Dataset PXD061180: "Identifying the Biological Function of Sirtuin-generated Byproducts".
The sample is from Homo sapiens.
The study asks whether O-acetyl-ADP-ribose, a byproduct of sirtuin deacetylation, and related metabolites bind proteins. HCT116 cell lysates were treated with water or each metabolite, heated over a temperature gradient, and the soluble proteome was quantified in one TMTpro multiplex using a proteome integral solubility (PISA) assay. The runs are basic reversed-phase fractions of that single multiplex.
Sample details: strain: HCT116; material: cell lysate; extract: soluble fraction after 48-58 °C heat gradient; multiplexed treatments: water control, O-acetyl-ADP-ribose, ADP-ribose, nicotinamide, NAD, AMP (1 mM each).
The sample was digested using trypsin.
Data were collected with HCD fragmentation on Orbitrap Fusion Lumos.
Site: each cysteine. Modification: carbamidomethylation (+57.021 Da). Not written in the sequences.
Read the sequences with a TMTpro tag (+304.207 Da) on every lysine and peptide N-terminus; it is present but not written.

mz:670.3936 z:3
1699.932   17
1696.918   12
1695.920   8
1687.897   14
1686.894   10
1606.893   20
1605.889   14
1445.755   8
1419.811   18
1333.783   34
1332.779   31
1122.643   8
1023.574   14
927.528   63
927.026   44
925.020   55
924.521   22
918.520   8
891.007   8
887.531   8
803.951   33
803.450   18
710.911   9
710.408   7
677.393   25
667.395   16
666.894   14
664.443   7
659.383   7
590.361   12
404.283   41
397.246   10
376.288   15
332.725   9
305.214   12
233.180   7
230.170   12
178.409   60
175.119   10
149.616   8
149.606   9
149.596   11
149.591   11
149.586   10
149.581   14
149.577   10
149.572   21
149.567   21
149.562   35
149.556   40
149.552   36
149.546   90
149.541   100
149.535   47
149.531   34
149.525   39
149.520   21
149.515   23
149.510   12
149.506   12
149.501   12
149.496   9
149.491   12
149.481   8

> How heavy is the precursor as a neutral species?
2008.159 Da, found by subtracting 1.00728 from the m/z and multiplying the difference by 3.

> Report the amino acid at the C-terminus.
R, that is, arginine.

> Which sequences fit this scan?
VWSPLVTEEGKR (high)

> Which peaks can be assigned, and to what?
y1 +R (175.119) | y3 +GK (664.443) | y3^2+ (332.725) | y4^2+ +E (397.246) | y6 +TE (1023.574) | y7 +V (1122.643) | y9 +PL (1332.779) | y9^2+ (666.894) | y10 +S (1419.811) | y10^2+ (710.408) | y11 +W (1605.889) | y11^2+ (803.450) | b1 +V (404.283) | b2 +W (590.361) | b3 +S (677.393) | b5 +PL (887.531) | b3-H2O (659.383) | a1 (376.288) | tag ion (305.214) | y9^2+ 13C (667.395) | y10^2+ 13C (710.911) | y11^2+ 13C (803.951) | y9 13C (1333.783) | y11 13C (1606.893)

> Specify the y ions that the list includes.
y1, y3, y4, y6, y7, y9, y10 and y11.

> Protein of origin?
PDZ and LIM domain protein 1 (PDLIM1, O00151), residues 88 to 99.

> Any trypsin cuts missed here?
Missed after K11; count 1.